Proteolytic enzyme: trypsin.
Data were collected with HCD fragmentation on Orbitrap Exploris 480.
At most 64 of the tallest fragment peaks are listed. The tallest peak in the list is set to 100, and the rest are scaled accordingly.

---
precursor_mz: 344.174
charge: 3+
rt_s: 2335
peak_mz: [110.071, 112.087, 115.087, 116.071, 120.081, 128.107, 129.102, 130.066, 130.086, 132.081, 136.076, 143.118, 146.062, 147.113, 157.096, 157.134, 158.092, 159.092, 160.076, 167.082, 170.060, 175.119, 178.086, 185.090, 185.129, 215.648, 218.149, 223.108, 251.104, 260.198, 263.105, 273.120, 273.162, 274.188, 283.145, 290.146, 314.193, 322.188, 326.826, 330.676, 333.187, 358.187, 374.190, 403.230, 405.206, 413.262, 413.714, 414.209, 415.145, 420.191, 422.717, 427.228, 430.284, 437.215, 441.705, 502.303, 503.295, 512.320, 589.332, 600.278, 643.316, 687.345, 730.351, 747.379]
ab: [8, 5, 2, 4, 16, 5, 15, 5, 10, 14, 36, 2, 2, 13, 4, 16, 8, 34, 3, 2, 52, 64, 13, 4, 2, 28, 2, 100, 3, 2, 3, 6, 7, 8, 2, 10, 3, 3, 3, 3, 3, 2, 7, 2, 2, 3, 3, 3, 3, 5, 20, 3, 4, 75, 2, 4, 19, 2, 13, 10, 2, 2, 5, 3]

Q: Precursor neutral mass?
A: It is 1029.500 Da, since (m/z − 1.00728) × 3 gives that value.

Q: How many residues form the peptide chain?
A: It has 8 residues.

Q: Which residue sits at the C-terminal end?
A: Residue: arginine (R).

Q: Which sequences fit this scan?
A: WPSDDVRR (confident)

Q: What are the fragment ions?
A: imm R-17 at 112.087 | y(1)-17 at 158.092 | imm W at 159.092 | y(1) at 175.119 | y(3)(2+) at 215.648 | y(4)(2+) at 273.162 | y(2)-17 at 314.193 | y(5)(2+) at 330.676 | y(6)(2+) at 374.190 | y(3)-17 at 413.262 | y(7)-18(2+) at 413.714 | y(7)-17(2+) at 414.209 | internal PSDD at 415.145 | b(7)-17(2+) at 420.191 | y(7)(2+) at 422.717 | y(3) at 430.284 | y(5)-17 at 643.316 | y(6)-17 at 730.351 | y(6) at 747.379

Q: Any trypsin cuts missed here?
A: The chain stayed uncut after R7, which makes 1.

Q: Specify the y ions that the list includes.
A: y1, y3, y4, y5, y6 and y7.

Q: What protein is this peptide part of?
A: RNA helicase (A0A8R2ALD0), residues 173 to 180; number of other genes with the same peptide: 1.